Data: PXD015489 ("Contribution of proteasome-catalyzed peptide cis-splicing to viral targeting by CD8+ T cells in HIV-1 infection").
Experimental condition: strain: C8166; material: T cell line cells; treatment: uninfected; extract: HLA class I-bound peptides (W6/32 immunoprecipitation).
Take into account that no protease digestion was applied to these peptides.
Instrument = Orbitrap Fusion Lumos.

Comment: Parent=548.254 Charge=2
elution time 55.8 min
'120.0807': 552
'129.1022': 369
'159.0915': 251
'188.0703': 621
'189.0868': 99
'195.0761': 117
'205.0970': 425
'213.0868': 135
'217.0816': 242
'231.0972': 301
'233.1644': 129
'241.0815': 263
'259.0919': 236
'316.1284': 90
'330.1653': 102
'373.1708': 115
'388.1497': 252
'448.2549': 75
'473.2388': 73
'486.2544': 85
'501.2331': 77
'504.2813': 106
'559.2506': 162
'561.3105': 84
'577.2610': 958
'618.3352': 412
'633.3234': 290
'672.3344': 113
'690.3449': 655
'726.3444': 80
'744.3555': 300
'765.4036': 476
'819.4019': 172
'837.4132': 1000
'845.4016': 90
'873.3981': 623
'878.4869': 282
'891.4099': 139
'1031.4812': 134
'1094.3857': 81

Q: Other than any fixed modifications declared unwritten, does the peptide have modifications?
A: No reportable modification.

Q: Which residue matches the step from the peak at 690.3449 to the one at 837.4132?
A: A gap of 147.0683 fits phenylalanine (F), residue mass 147.0684.

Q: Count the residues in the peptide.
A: 8 amino acid residues.

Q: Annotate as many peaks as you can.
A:
m/z 205.0970: y1 +W
m/z 577.2610: y4 +KDE
m/z 690.3449: y5 +L
m/z 837.4132: y6 +F
m/z 259.0919: b2 +EE
m/z 891.4099: b7
m/z 316.1284: y2-18
m/z 559.2506: y4-18
m/z 672.3344: y5-18
m/z 819.4019: y6-18
m/z 241.0815: b2-18
m/z 388.1497: b3-18
m/z 501.2331: b4-18
m/z 744.3555: b6-18
m/z 373.1708: b6-17^2
m/z 873.3981: b7-18
m/z 231.0972: a2
m/z 486.2544: int(LKDE)
m/z 504.2813: int(FLKD)
m/z 120.0807: imm F
m/z 159.0915: imm W

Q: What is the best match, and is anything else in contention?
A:
1. EEFLKDEW	0.99

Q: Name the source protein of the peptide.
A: Trinucleotide repeat-containing gene 18 protein (TNRC18, O15417), residues 1739 to 1746.

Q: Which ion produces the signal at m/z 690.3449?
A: m/z 690.3449 is due to y5, that is, the last 5 residues (LKDEW), charge 1+.

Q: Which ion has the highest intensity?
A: That's y6 at m/z 837.4132, in other words the last 6 residues (FLKDEW), charge 1+.

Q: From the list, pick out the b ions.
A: b2 and b7.